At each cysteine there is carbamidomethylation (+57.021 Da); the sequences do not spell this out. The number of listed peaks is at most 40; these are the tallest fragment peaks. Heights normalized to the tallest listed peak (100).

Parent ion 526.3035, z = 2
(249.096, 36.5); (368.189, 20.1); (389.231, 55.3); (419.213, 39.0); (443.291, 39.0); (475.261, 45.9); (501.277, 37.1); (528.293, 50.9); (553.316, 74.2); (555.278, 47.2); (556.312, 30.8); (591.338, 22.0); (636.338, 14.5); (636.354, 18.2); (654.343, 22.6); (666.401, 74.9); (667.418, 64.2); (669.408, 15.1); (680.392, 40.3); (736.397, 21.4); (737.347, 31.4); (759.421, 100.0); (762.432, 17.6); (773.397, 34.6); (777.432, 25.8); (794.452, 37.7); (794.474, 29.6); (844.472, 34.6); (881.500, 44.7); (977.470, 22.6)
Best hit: GLSQLHQLR
Match probability: 99%
Mods: none | Molecular formula: C45H78N16O13 | Theoretical neutral mass: 1050.5934 Da | Mass error: -0.9 ppm | Backbone bonds with an ion: 5 of 8 | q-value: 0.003 | Stretches of unproven order: G1-L2, Q7-R9
Interpreted peaks: {"y4": 553.316, "y5": 666.401, "y6": 794.452, "y7": 881.500, "b6": 636.354, "y6-NH3": 777.432, "b4-H2O": 368.189}

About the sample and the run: Taxon: Flavobacterium johnsoniae. Conditions of this sample: medium: CYE medium. Enzymatic digestion was performed using trypsin. Instrument | timsTOF Pro.